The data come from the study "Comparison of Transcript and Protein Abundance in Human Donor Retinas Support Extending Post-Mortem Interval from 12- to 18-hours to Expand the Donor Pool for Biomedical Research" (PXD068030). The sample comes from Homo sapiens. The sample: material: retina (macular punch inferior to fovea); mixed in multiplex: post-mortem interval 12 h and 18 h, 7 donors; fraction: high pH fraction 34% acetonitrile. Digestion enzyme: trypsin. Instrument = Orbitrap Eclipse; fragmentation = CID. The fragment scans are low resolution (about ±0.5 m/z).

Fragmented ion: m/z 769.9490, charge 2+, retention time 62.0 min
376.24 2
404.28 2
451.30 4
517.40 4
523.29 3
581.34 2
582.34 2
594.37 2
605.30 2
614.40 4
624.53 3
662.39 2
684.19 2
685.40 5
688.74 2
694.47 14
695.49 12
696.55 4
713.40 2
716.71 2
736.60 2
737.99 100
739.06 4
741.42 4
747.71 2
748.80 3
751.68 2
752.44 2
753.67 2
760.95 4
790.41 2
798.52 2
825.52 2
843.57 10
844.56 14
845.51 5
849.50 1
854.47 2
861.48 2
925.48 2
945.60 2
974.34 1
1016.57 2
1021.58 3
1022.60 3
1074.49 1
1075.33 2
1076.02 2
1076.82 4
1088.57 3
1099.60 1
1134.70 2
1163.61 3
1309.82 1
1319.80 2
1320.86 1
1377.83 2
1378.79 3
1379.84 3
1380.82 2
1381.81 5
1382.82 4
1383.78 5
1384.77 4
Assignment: [TMTpro]-AFAM[Oxidation]IAYK[TMTpro] (0.90)
Theoretical neutral mass: 1537.8824 Da | Mass error: +0.7 ppm | Bonds covered: 6 of 7 | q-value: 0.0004 | Protein match: Poly(rC)-binding protein 3 (PCBP3, P57721) | Residues: 103-110 | Measured neutral mass: 1537.883 Da | Stretches of unproven order: A3-M4
Peak assignments:
376.24 2 b1
404.28 2 unknown
451.30 4 y1
517.40 4 unknown
523.29 3 b2
581.34 2 unknown
582.34 2 y7^2+
594.37 2 unknown
605.30 2 unknown
614.40 4 y2
624.53 3 unknown
662.39 2 unknown
684.19 2 unknown
685.40 5 y3
688.74 2 unknown
694.47 14 unknown
695.49 12 unknown
696.55 4 unknown
713.40 2 unknown
716.71 2 unknown
736.60 2 unknown
737.99 100 unknown
739.06 4 unknown
741.42 4 b4
747.71 2 unknown
748.80 3 unknown
751.68 2 unknown
752.44 2 unknown
753.67 2 unknown
760.95 4 precursor-H2O^2+
790.41 2 unknown
798.52 2 unknown
825.52 2 unknown
843.57 10 unknown
844.56 14 unknown
845.51 5 unknown
849.50 1 unknown
854.47 2 b5
861.48 2 unknown
925.48 2 b6
945.60 2 unknown
974.34 1 unknown
1016.57 2 y6
1021.58 3 unknown
1022.60 3 unknown
1074.49 1 unknown
1075.33 2 unknown
1076.02 2 unknown
1076.82 4 unknown
1088.57 3 b7
1099.60 1 unknown
1134.70 2 unknown
1163.61 3 y7
1309.82 1 unknown
1319.80 2 unknown
1320.86 1 unknown
1377.83 2 unknown
1378.79 3 unknown
1379.84 3 unknown
1380.82 2 unknown
1381.81 5 unknown
1382.82 4 unknown
1383.78 5 unknown
1384.77 4 unknown